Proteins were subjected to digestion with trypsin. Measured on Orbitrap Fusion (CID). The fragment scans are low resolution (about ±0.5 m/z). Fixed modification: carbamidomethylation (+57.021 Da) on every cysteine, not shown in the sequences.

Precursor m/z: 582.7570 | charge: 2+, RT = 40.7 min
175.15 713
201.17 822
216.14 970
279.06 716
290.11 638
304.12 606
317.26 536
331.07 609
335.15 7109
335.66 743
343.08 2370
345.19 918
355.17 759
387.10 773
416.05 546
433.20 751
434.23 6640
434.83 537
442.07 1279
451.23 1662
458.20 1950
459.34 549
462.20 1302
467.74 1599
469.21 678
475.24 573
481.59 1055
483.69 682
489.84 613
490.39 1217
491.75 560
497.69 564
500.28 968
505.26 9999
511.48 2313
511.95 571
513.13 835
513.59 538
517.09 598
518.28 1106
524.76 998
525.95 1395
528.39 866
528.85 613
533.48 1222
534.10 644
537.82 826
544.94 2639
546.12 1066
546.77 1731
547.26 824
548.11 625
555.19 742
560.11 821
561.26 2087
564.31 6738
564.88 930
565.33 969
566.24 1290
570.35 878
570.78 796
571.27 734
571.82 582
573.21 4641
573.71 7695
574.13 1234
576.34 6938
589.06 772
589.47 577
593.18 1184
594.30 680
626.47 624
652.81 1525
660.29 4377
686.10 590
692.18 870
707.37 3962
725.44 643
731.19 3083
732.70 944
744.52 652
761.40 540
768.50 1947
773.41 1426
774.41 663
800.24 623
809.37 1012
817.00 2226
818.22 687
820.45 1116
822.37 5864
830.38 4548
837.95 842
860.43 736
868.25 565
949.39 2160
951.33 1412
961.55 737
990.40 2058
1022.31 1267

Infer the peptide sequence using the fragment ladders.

A neutral mass of 1163.499 Da follows from the precursor at m/z 582.7570 with charge 2+.

Series: y; read from: C-terminus; start: water plus a proton (19.018):
y1 175.15: +156.13 = R
y2 335.15: +160.00 = C(+57.02)
y3 434.23: +99.08 = V
y4 505.26: +71.03 = A
y5 576.34: +71.08 = A
y6 707.37: +131.03 = M
y7 822.37: +115.00 = D
y8 951.33: +128.96 = E
y9 1022.31: +70.98 = A
MH+ - last y ion: 142.20 = a gap consistent with A + A

Start at 1.007 (a proton) and follow the b series from the N-terminus:
b? 343.08: +342.07 = maybe R + W; order not shown
b? 458.20: +115.12 = D
b? 660.29: +202.09 = maybe A + M, or D + S, or T + T; order not shown
b? 731.19: +70.90 = A
b? 830.38: +99.19 = V
b? 990.40: +160.02 = C(+57.02)
Beyond the last b ion, up to the whole peptide (MH+, less water): 156.10 = R

Reading, N- to C-terminus: <gap 142.20>AEDMAAVCR (unresolved stretches are given as masses).

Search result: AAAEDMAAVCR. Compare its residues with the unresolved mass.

AA accounts for the 142.20 gap (calc. 142.074).
The whole peptide comes to 1163.506 Da, against 1163.499 measured.

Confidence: 0.99
Fragment matches: 175.15 -> y1 +R, 335.15 -> y2 +C, 434.23 -> y3 +V, 505.26 -> y4 +A, 576.34 -> y5 +A, 707.37 -> y6 +M, 822.37 -> y7 +D, 951.33 -> y8 +E, 1022.31 -> y9 +A, 343.08 -> b4, 458.20 -> b5 +D, 660.29 -> b7 +MA, 731.19 -> b8 +A, 830.38 -> b9 +V, 990.40 -> b10 +C, 561.26 -> a6, 573.71 -> prec-H2O²⁺, 459.34 -> b5 iso1